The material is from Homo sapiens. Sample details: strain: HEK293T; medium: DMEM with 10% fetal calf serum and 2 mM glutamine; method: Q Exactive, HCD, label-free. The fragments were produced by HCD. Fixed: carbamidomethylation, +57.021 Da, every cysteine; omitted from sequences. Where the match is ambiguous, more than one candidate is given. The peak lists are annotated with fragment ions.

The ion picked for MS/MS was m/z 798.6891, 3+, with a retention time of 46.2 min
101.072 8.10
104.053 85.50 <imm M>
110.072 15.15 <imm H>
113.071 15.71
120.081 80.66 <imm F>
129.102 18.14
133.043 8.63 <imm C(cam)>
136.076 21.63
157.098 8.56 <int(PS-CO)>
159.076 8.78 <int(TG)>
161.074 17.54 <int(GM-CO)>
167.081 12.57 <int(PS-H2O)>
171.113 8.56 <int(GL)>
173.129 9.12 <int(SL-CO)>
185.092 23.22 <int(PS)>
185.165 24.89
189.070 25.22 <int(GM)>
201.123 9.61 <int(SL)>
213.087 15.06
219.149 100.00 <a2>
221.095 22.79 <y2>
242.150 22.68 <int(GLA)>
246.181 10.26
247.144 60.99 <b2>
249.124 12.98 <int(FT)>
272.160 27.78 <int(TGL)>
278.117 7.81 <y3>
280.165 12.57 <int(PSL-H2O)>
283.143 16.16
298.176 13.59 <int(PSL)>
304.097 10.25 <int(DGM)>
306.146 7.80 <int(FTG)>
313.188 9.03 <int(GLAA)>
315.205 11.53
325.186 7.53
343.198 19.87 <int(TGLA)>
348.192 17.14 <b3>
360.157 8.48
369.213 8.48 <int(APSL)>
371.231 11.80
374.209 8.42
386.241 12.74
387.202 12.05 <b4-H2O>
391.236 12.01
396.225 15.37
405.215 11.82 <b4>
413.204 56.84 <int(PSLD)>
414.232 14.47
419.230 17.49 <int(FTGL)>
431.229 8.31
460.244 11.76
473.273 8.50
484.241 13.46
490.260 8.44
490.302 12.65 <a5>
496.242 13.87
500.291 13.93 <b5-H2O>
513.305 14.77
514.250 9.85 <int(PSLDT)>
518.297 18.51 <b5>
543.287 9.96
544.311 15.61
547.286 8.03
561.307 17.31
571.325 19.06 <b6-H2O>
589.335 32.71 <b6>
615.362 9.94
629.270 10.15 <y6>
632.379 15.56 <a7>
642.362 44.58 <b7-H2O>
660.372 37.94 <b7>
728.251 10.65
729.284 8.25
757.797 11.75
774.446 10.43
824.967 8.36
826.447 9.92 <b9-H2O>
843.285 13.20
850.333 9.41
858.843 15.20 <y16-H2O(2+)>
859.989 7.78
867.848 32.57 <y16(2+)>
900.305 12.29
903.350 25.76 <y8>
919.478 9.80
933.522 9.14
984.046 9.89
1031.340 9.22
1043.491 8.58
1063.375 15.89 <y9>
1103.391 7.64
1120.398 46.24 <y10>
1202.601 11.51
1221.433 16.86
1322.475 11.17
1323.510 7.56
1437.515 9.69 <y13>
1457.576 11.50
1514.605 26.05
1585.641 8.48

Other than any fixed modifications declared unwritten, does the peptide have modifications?
No, none.

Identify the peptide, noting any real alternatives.
1) VFTGLAAPSLDTTGCCNHVDGMA | 99%

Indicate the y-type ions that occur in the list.
y2, y3, y6, y8, y9, y10, y13 and y16.

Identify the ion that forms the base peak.
The peak at m/z 219.149 is assigned to a2, which represents the first 2 residues (VF), charge 1+, minus CO.